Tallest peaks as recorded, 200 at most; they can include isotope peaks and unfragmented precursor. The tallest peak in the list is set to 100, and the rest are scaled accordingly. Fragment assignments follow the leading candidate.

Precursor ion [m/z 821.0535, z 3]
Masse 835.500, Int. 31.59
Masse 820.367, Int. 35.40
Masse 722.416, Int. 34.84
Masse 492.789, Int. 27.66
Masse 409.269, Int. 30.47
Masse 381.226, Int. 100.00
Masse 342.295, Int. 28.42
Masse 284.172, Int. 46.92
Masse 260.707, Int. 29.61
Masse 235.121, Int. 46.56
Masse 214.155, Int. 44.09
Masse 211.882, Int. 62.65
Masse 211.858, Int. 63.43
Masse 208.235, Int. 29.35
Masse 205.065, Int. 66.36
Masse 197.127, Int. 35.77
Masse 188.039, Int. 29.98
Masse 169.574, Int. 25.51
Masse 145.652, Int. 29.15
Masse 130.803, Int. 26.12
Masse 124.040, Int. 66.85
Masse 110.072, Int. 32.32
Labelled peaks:
284.172 y2 +HK
381.226 y3 +P
722.416 y6 +LDL
835.500 y7 +I
205.065 b2 +GM(ox)
110.072 imm. H
Interpretation: GM(ox)M(ox)TTVHSYTNDQQILDLPHK [90%]
Mods: oxidation on M2 and oxidation on M3 | Formula: C104H165N29O36S2 | Calculated mass: 2460.1413 Da | Error: -1.1 ppm | Explained intensity: 34% | Backbone bonds with an ion: 5 of 20 | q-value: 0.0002 | Protein match: Glyceraldehyde-3-phosphate dehydrogenase 1 (gapA, P09124) | Location: 173-193 | Taxon: Bacillus subtilis

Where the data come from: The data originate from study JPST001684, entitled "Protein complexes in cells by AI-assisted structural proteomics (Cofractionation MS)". Origin (species): Bacillus subtilis subsp. subtilis str. 168. Sample conditions: strain: 168. Cleavage enzyme: trypsin. The mass spectrometer used for acquisition was Q Exactive.